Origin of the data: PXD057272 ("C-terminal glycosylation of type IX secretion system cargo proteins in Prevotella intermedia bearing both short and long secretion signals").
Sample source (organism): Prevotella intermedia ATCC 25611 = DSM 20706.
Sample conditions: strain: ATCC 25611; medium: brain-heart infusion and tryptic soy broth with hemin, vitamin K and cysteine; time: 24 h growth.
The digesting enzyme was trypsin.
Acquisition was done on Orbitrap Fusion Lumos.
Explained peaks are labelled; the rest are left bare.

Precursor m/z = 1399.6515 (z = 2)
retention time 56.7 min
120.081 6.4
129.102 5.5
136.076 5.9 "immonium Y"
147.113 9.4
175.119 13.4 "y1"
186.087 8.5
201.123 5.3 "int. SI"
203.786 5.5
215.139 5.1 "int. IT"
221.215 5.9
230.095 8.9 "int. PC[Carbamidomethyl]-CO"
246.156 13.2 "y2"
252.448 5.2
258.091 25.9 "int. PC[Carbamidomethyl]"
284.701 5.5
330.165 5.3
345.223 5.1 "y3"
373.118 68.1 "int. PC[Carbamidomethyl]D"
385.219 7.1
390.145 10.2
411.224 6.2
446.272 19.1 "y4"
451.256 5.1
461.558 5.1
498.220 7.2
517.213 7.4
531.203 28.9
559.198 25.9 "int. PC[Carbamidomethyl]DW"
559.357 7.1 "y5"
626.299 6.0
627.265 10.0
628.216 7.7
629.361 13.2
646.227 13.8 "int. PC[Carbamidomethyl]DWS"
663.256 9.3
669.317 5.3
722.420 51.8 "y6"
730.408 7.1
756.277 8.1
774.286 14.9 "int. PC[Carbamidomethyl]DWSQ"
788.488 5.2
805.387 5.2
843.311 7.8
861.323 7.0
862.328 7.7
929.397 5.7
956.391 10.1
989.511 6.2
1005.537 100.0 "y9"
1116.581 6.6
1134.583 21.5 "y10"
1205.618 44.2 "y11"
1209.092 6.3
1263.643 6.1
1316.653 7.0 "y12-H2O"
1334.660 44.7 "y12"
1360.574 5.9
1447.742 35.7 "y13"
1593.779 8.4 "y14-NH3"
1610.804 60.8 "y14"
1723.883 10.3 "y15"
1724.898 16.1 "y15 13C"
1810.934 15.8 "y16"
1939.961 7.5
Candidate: DVPC[Carbamidomethyl]DWSQSIYLEAEPADYITVAR
Estimated confidence: near certain, 99%
Next best: nothing close
Chemical formula: C124H184N30O42S